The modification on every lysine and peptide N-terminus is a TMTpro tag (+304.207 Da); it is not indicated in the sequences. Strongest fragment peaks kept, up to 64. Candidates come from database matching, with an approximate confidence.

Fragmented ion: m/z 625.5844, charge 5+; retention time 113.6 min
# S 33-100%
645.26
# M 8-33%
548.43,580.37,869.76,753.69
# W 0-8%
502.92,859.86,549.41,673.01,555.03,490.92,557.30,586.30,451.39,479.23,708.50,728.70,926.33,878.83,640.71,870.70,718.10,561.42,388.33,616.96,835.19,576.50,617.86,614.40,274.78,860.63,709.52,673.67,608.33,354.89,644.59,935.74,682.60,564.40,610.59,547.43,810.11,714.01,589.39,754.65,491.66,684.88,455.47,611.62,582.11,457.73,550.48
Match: KVDIIADAAYSIFQKPK (99%)
Modified residues: only the fixed ones
Molecular formula: C121[13C]28H243N25[15N]8O37
Mass error: +0.2 ppm
Explained intensity: 32%
Bonds covered: 7 of 16
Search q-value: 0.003
Species: Homo sapiens
Neutral mass: 3122.886 Da
Residues whose order the peaks leave open: K1-A8, S11-F13
Peak annotations: 451.39: y1, 548.43: y2, 490.92: y3(2+), 555.03: y4(2+), 728.70: y7(2+), 718.10: b8(2+), 753.69: b9(2+), 835.19: b10(2+), 580.37: b5-H2O(2+), 869.76: b11-H2O(2+), 549.41: y2 M+1

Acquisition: Derived from Homo sapiens. HEK293T cells were subjected to Torin1 treatment or withdrawal of single amino acids, and newly synthesized proteins were labelled with azidohomoalanine, enriched on streptavidin and quantified by TMTpro 16plex. Conditions of this sample: strain: HEK293T; material: cultured cells; extract: AHA-labelled newly synthesized proteins, streptavidin enrichment. For digestion, trypsin was used. Peptides were fragmented with CID and the spectra were recorded on Orbitrap Fusion Lumos. Expect fragment mass errors of up to 0.5 m/z.